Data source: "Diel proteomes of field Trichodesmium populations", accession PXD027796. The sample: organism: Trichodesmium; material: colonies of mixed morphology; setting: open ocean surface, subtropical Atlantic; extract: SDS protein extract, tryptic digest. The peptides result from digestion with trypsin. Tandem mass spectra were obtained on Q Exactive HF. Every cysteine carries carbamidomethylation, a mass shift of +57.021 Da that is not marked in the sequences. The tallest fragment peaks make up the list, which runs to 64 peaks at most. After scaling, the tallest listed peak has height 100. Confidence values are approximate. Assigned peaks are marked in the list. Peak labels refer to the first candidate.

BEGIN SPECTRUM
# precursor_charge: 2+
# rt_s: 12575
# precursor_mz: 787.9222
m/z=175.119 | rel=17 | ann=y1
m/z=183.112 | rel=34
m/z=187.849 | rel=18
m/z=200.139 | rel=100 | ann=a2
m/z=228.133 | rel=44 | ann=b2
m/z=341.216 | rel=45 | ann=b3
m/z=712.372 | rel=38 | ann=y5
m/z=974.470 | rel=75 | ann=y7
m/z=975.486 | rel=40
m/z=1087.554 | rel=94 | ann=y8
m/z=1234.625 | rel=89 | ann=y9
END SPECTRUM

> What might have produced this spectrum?
#1 NLLFLFDQYVFR (confidence 99%)